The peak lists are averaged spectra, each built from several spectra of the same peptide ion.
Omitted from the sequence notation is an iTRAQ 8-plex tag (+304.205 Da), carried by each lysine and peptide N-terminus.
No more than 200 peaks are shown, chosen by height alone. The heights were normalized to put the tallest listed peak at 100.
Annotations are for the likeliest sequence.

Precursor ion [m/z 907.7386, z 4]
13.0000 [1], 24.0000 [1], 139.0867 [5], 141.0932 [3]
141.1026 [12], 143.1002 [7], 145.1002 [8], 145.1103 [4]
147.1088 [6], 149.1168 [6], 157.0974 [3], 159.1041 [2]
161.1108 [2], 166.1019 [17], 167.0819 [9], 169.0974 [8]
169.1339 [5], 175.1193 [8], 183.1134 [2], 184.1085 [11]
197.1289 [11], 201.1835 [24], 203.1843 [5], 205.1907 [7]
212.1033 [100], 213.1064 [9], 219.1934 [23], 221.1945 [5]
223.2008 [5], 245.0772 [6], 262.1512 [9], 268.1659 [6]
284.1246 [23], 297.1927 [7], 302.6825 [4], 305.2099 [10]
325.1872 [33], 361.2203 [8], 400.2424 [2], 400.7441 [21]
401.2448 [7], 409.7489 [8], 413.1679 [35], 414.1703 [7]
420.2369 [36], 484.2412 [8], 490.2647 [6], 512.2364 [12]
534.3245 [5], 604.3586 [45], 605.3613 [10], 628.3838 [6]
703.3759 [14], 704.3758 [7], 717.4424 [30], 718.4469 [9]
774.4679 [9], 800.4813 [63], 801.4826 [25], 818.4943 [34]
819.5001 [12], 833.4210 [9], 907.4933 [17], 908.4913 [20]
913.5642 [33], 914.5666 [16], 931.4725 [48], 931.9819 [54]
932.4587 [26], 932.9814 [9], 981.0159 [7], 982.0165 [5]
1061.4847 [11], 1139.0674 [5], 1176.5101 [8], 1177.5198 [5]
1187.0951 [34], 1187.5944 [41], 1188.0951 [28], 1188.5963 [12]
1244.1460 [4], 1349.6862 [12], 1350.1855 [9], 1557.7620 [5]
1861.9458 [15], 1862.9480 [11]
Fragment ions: 175.1193 [y1+], 262.1512 [y2+], 361.2203 [y3+], 490.2647 [y4+], 703.3759 [y6+], 1061.4847 [y9+], 1176.5101 [y10+], 833.4210 [y12++], 1861.9458 [y14+], 931.4725 [y14++], 981.0159 [y15++], 1187.0951 [y19++], 420.2369 [b1+], 604.3586 [b3+], 717.4424 [b4+], 818.4943 [b5+], 800.4813 [b5-H2O+], 913.5642 [b6-H2O+], 141.1026 [int. PA-CO], 157.0974 [int. VG], 169.0974 [int. PA], 169.1339 [int. VP-CO], 184.1085 [int. PN-CO], 197.1289 [int. VP], 212.1033 [int. PN], 245.0772 [int. DE], 284.1246 [int. PAD], 325.1872 [int. IPN], 413.1679 [int. PADE], 512.2364 [int. PADEV], 605.3613 [int. GKD], 801.4826 [int. PVGKD], 305.2099 [intact tag], 213.1064 [int. PN isotope], 414.1703 [int. PADE isotope], 704.3758 [y6+ isotope], 718.4469 [b4+ isotope], 819.5001 [b5+ isotope], 914.5666 [b6-H2O+ isotope], 931.9819 [y14++ isotope], 1177.5198 [y10+ isotope], 1187.5944 [y19++ isotope], 1188.0951 [y19++ 2nd isotope], 1188.5963 [y19++ 3rd isotope], 1862.9480 [y14+ isotope]
Match: DIALTIPNLPADEVPVGKDENDNVEVSR (0.99)
Formula: C143[13C]14H259N41[15N]2O54
Theoretical neutral mass: 3626.9253 Da
Protein: Serine--tRNA ligase (serS, P0A8L1)
Residues: 98-125
Taxon: Escherichia coli

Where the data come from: In terms of species, the sample is from Escherichia coli. Fragmentation | HCD.